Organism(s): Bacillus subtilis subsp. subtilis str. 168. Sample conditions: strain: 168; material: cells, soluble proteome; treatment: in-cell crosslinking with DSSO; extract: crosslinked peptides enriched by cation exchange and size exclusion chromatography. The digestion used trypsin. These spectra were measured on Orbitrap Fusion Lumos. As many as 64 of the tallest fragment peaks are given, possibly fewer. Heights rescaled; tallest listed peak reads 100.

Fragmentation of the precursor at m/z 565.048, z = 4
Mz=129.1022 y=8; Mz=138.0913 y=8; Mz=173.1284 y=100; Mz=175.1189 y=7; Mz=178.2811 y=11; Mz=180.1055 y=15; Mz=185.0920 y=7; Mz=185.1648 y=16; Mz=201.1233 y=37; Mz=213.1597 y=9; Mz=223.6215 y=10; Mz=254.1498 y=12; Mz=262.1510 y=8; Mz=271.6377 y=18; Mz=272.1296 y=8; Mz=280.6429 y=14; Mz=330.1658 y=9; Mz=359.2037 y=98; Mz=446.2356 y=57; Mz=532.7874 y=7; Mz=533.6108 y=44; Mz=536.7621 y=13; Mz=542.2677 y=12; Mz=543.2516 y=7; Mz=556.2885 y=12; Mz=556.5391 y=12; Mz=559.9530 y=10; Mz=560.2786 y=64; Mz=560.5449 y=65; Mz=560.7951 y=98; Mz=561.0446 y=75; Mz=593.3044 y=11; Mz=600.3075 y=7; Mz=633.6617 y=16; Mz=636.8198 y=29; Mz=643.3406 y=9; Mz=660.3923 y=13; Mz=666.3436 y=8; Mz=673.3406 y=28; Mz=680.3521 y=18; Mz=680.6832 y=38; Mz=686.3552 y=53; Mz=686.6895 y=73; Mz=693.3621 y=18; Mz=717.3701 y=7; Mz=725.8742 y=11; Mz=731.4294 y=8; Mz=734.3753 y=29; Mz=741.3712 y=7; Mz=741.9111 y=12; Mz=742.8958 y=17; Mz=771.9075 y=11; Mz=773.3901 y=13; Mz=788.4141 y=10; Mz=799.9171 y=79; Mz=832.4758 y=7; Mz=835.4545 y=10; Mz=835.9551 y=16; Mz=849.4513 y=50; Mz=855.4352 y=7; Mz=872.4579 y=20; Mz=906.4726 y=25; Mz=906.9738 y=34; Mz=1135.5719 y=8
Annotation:
175.12 → y1
262.15 → y2
359.20 → y3
180.11 → y3++
446.24 → y4
223.62 → y4++
560.28 → y5
280.64 → y5++
773.39 → y8
872.46 → y9
643.34 → y18+++
686.36 → y19+++
201.12 → b2
330.17 → b3
1135.57 → b10
636.82 → b11++
693.36 → b12++
742.90 → b13++
799.92 → b15++
533.61 → b15+++
849.45 → b16++
906.47 → b17++
633.66 → b18+++
542.27 → y5-H2O
543.25 → y5-NH3
271.64 → y5-H2O++
272.13 → y5-NH3++
855.44 → y9-NH3
173.13 → a2
560.54 → prec-H2O++++
560.80 → prec-NH3++++
185.09 → int SP
185.16 → int IV-CO
213.16 → int IV
561.04 → prec-NH3++++ iso1
686.69 → y19+++ iso1
906.97 → b17++ iso1
ID: SIELHNEALQHIVGGVNSPSR
Estimated probability: 0.99
Modified residues: none
Calculated mass: 2256.1611 Da
Intensity explained: 78%
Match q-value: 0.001
Source protein: Glutamate-1-semialdehyde 2,1-aminomutase 2 (gsaB, P71084)
Position in protein: 5-25
Taxon: Bacillus subtilis